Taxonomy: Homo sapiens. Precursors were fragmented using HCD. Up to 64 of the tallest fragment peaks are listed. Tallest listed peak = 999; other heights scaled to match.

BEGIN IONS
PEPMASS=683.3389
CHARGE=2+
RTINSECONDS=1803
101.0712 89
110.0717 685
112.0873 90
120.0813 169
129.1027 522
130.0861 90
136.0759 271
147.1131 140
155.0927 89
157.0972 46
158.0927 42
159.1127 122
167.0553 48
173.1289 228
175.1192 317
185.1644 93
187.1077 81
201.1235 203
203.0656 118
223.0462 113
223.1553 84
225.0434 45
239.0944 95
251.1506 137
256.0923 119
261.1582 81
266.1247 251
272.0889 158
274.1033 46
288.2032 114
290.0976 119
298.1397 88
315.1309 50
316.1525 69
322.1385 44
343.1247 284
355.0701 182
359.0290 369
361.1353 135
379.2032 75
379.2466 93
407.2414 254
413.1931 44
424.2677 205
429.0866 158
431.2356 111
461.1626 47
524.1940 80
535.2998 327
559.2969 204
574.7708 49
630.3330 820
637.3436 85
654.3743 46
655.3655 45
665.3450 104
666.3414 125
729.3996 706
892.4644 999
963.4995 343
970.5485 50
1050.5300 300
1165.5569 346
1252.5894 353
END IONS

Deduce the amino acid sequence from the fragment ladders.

Precursor neutral mass is 1364.663 Da (m/z 683.3389, charge state 2+).

y ladder, read from the C-terminal end, beginning with water plus a proton (19.018):
y1 175.1192: +156.1014 = R
y 431.2356: +256.1164 = a mass that would fit Q + Q
y 559.2969: +128.0613 = Q
y 630.3330: +71.0361 = A
y 729.3996: +99.0666 = V
y 892.4644: +163.0648 = Y
y 963.4995: +71.0351 = A
y 1050.5300: +87.0305 = S
y 1165.5569: +115.0269 = D
y 1252.5894: +87.0325 = S
MH+ - last y ion: 113.08 = L/I

Beginning at a proton (1.007), read the b ions from the N-terminus:
b2 201.1235: +200.1162 = tentatively L/I + S, or T + V, order unknown
b3 316.1525: +115.0290 = D

These steps get as far as LSDSAYVAQ<gap 256.1164>R, leaving the gaps open. Mass does not tell L from I, so L stands for either.

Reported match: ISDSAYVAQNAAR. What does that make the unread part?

- NAA: calculated 256.117, observed 256.1164
Calculated mass 1364.668 Da; observed 1364.663 Da.

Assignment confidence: near certain
What each peak is:
101.0712  immonium Q
112.0873  immonium R-NH3
136.0759  immonium Y
158.0927  y1-NH3
173.1289  a2
175.1192  y1
201.1235  b2
203.0656  int. SD
256.0923  int. DSA-H2O
272.0889  int. SDS-H2O
274.1033  int. DSA
290.0976  int. SDS
298.1397  b3-H2O
316.1525  b3
322.1385  int. SAY
361.1353  int. SDSA
431.2356  y4
559.2969  y5
574.7708  y11-NH3(2+)
630.3330  y6
729.3996  y7
892.4644  y8
963.4995  y9
1050.5300  y10
1165.5569  y11
1252.5894  y12